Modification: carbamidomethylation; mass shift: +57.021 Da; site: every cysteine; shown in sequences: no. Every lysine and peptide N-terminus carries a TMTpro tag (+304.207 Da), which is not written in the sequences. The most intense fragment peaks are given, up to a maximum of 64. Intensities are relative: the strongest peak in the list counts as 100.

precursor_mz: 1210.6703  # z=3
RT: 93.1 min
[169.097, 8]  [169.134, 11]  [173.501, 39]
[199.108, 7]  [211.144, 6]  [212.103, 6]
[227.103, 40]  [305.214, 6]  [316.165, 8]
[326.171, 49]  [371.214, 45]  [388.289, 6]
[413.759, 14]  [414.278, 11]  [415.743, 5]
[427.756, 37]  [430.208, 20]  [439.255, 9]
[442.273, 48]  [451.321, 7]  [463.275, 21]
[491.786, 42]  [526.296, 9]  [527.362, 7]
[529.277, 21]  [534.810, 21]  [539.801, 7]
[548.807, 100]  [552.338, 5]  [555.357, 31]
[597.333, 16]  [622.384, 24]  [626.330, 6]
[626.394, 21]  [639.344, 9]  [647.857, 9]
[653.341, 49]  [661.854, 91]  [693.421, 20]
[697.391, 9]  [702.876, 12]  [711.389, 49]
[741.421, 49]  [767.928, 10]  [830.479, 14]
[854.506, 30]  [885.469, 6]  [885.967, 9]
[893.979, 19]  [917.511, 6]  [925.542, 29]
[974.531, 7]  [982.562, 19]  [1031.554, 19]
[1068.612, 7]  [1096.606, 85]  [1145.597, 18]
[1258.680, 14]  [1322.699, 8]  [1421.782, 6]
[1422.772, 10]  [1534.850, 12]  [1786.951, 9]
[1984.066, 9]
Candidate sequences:
1) HIADLAGNPEVILPVPAFNVINGGSHAGNK: very high, 99%
Mass error: -2.3 ppm
Matched intensity: 89%
Cleavages seen: 22 of 29
Precursor neutral mass: 3628.989 Da
Stretches of unproven order: L13-V15, P16-V20, G28-N29
Identified fragments: PA internal = 169.097, PE-CO internal = 199.108, LP internal = 211.144, NP internal = 212.103, PE internal = 227.103, tag ion = 305.214, PAF internal = 316.165, PEV internal = 326.171, b4 2+ = 371.214, a1 = 414.278, y5 2+ = 415.743, b5 2+ = 427.756, PAFN internal = 430.208, PEVI internal = 439.255, b1 = 442.273, y1 = 451.321, b6 2+ = 463.275, b7 2+ = 491.786, a2 = 527.362, PAFNV internal = 529.277, b8-H2O 2+ = 539.801, b8 2+ = 548.807, PEVIL internal = 552.338, b2 = 555.357, b9 2+ = 597.333, y3 = 622.384, PVPAFN internal = 626.330, b3 = 626.394, b10-NH3 2+ = 653.341, b10 2+ = 661.854, y4 = 693.421, b11-NH3 2+ = 702.876, b11 2+ = 711.389, b4 = 741.421, b12 2+ = 767.928, y5 = 830.479, b5 = 854.506, y15-NH3 2+ = 885.469, y15-NH3 2+ 13C = 885.967, y15 2+ = 893.979, y6 = 917.511, b6 = 925.542, y7 = 974.531, b7 = 982.562, y8 = 1031.554, a8 = 1068.612, b8 = 1096.606, y9 = 1145.597, y10 = 1258.680, b10 = 1322.699, b11 = 1421.782, b12 = 1534.850, y15 = 1786.951

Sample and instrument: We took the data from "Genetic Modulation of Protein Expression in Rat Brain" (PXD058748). The sample originates from Rattus norvegicus. The peptides result from digestion with trypsin. Acquired on Orbitrap Fusion with HCD.